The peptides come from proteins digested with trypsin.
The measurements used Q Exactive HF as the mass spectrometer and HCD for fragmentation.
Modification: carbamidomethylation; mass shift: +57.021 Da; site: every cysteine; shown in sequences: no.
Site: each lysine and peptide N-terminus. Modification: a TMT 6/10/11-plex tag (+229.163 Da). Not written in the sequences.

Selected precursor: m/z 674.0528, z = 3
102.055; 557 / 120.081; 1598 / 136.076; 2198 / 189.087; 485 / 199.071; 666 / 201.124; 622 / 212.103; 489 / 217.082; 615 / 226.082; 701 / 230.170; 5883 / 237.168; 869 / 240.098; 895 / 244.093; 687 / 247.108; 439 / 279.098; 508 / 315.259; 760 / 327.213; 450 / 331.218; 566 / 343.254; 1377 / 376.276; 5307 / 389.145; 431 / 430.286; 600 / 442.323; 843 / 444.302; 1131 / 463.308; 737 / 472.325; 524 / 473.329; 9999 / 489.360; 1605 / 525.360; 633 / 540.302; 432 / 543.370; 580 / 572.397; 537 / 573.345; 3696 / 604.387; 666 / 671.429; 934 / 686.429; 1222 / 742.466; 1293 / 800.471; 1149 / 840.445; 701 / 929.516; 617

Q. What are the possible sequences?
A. TLELNEQYDLVPK 99%

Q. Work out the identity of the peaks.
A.
m/z 376.28: y1
m/z 473.33: y2
m/z 237.17: y2++
m/z 572.40: y3
m/z 331.22: b1
m/z 444.30: b2
m/z 573.35: b3
m/z 686.43: b4
m/z 800.47: b5
m/z 929.52: b6
m/z 226.08: NE-H2O internal
m/z 244.09: NE internal
m/z 279.10: YD internal
m/z 102.06: imm. E
m/z 136.08: imm. Y
m/z 230.17: whole tag